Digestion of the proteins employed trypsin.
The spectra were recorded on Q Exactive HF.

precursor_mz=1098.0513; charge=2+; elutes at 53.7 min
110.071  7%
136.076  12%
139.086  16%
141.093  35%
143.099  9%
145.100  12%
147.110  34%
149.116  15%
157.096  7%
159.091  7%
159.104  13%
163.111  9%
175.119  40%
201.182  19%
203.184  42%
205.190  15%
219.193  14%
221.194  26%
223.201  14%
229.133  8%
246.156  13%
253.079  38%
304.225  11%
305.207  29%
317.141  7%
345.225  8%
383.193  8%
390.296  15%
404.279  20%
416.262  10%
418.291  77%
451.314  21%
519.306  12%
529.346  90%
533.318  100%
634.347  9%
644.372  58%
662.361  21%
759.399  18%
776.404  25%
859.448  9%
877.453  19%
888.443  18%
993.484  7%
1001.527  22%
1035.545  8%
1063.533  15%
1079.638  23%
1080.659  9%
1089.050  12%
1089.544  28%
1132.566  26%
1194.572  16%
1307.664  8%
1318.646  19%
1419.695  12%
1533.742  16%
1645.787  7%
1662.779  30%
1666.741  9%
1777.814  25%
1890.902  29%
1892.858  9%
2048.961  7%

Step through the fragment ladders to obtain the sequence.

From precursor m/z 1098.0513 and charge 2+, the neutral mass comes to 2194.088 Da.

y series, read from the C-terminus, starting from water plus a proton (19.018):
y1 175.119: +156.101 = R
y2 246.156: +71.037 = A
y3 345.225: +99.069 = V
y4 416.262: +71.037 = A
y5 529.346: +113.084 = L/I
y6 644.372: +115.026 = D
y7 759.399: +115.027 = D
y8 888.443: +129.044 = E
y9 1001.527: +113.084 = L/I
y10 1132.566: +131.039 = M
y11 1318.646: +186.080 = W
y12 1419.695: +101.049 = T
y13 1533.742: +114.047 = N
y14 1662.779: +129.037 = E
y15 1777.814: +115.035 = D
Subtracting the last y ion from MH+: 417.28 = L/I with the terminal +304.21

b series read N-terminus first; origin at a proton (1.007):
b? 662.361: +661.354 = a gap that this step does not resolve
b? 776.404: +114.043 = N
b? 877.453: +101.049 = T
b? 1063.533: +186.080 = W
b? 1194.572: +131.039 = M
b? 1307.664: +113.092 = L/I

Answer: the peptide is (itraq8)-LDENTWMLEDDLAVAR, with calculated mass 2194.088 Da. Note that the steps do not separate L from I.

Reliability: 0.99
Interpreted peaks: 159.091 imm W | 175.119 y1 | 229.133 y2-17 | 246.156 y2 | 345.225 y3 | 416.262 y4 | 529.346 y5 | 644.372 y6 | 662.361 b3 | 759.399 y7 | 776.404 b4 | 859.448 b5-18 | 877.453 b5 | 888.443 y8 | 1001.527 y9 | 1035.545 a6 | 1063.533 b6 | 1089.050 p-18^2+ | 1089.544 p-17^2+ | 1132.566 y10 | 1194.572 b7 | 1307.664 b8 | 1318.646 y11 | 1419.695 y12 | 1533.742 y13 | 1662.779 y14 | 1777.814 y15